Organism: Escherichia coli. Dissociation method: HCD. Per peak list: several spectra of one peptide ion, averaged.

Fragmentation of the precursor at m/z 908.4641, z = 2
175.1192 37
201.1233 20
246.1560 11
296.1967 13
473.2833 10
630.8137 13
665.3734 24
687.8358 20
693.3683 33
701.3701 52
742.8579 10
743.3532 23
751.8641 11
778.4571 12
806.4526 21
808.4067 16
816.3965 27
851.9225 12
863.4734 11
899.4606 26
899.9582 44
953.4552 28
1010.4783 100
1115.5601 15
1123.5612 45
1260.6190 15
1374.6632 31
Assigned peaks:
* 175.1192 = y1
* 246.1560 = y2
* 473.2833 = y5
* 701.3701 = y7
* 816.3965 = y8
* 953.4552 = y9
* 1010.4783 = y10
* 1123.5612 = y11
* 1260.6190 = y12
* 630.8137 = y12^2
* 1374.6632 = y14
* 687.8358 = y14^2
* 751.8641 = y15^2
* 808.4067 = y16^2
* 851.9225 = y17^2
* 201.1233 = b2
* 693.3683 = b7
* 806.4526 = b8
* 863.4734 = b9
* 1115.5601 = b11
* 742.8579 = y15-H2O^2
* 743.3532 = y15-NH3^2
* 296.1967 = b3-H2O
* 665.3734 = a7
* 778.4571 = a8
* 899.4606 = prec-H2O^2
* 899.9582 = prec-NH3^2
Peptide call: LSIQGGHLGHDNNGGIAR [99%]
Modified residues: none | Monoisotopic mass: 1814.9136 Da | Matched intensity: 100% | Bond coverage: 13 of 17 | Residues the ladder does not order: G14-I16